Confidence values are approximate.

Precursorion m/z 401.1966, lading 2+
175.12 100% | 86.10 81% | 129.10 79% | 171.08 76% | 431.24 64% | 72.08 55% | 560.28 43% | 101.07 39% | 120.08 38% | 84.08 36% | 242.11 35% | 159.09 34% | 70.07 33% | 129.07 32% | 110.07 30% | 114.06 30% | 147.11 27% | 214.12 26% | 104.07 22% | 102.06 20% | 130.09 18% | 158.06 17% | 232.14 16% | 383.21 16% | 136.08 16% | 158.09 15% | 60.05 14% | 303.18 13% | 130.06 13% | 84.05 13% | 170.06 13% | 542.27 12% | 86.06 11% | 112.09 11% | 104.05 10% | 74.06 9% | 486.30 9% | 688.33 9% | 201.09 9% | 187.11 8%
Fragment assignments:
175.12  y1
171.08  b2
431.24  y5
560.28  y6
242.11  b3
114.06  b1
214.12  a3
102.06  immonium E
232.14  y2
158.09  y1-NH3
303.18  y3
84.05  immonium E-H2O
542.27  y6-H2O
86.06  a1
112.09  immonium R-NH3
688.33  y8
Sequence: [Acetyl]-AGAEGAAGR (prob. 0.99)
PTMs: acetylation on the N-terminus
Molecular formula: C31H52N12O13
Theoretical neutral mass: 800.3777 Da
Precursor mass error: +1.2 ppm
Share of listed intensity explained: 43%
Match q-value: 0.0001
Species: Homo sapiens
Neutral mass: 800.379 Da
Order not fixed by the main ion series: G5-A6

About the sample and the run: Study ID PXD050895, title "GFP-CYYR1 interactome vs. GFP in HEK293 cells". The analysed material came from Homo sapiens. The study asks which proteins interact with the previously uncharacterised protein CYYR1. HEK293 cells were transfected with GFP-CYYR1 or GFP alone, and lysates were purified on GFP-Trap resin and compared by label-free quantitative proteomics, with five biological replicates per condition. The sample: strain: HEK293; material: cell lysate; extract: GFP-Trap affinity pull-down. The peptides result from digestion with trypsin. Spectra from Q Exactive HF-X, fragmentation method HCD.